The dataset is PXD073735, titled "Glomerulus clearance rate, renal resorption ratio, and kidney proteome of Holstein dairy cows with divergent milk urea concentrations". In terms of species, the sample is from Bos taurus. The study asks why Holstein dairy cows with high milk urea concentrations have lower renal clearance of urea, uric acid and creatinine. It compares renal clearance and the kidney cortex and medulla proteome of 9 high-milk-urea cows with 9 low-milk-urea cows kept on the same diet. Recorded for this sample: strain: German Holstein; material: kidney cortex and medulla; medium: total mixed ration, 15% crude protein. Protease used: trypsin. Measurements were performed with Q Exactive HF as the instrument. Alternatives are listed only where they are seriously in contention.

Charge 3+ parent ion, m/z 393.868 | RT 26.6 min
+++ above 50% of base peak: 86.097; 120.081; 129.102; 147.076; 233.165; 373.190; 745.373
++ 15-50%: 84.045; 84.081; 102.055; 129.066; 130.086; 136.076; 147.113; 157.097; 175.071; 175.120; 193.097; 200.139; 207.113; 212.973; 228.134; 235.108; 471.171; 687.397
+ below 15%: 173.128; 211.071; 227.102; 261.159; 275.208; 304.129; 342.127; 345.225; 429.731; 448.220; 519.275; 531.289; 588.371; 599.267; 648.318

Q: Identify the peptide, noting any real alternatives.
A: SSFLPEDEKK
Estimated probability: 99%

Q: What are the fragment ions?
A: 86.097 = Imm-L/I, 120.081 = Imm-F, 745.373 = y6, 147.076 = a2, 129.102 = y1-18, 373.190 = y6^2, 233.165 = int(FL-28), 102.055 = Imm-E, 207.113 = int(SF-28), 175.071 = b2, 147.113 = y1, 84.081 = Imm-K-17, 235.108 = int(SF), 84.045 = Imm-E-18, 471.171 = int(PEDE), 130.086 = y1-17, 261.159 = int(FL), 599.267 = int(PEDEK), 304.129 = b3-18, 275.208 = y2, 429.731 = y7^2, 648.318 = y5, 519.275 = y4, 227.102 = int(PE), 342.127 = int(PED)

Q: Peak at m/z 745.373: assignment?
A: For m/z 745.373, the assignment is y6: the last 6 residues (PEDEKK), charge 1+.